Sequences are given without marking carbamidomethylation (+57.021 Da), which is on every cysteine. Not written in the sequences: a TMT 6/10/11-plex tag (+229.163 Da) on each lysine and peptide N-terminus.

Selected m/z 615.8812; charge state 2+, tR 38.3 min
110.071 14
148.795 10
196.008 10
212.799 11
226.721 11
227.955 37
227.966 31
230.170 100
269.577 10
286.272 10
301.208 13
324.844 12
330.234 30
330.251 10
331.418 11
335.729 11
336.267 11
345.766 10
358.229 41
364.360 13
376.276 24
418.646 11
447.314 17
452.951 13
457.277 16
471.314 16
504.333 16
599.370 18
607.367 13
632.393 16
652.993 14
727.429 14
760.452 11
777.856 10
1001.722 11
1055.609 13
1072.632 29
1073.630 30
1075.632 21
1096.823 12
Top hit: QLQQGAK (99%)
Molecular formula: C48[13C]8H97N13[15N]2O15; Error: -1.6 ppm; Explained intensity: 43%; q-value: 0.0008; Precursor neutral mass: 1229.748 Da; Order not shown by the fragments: none
Interpreted peaks: 376.276 -> y1; 447.314 -> y2; 504.333 -> y3; 632.393 -> y4; 760.452 -> y5; 358.229 -> b1; 471.314 -> b2; 599.370 -> b3; 727.429 -> b4; 330.234 -> a1; 607.367 -> precursor-NH3(2+); 230.170 -> whole tag

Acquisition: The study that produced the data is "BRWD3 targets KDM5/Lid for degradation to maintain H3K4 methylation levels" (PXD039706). The sample under study is from Drosophila melanogaster. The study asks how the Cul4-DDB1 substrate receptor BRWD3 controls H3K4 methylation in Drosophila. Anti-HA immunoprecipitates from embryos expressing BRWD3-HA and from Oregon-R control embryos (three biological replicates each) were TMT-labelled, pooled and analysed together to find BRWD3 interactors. Recorded for this sample: material: embryos; time: 18-24 h after egg laying; extract: anti-HA immunoprecipitation; mixed conditions: BRWD3-HA IP and Oregon-R control IP, 3 replicates each. Digestion protease: trypsin. MS instrument: Orbitrap Fusion | fragmentation: HCD.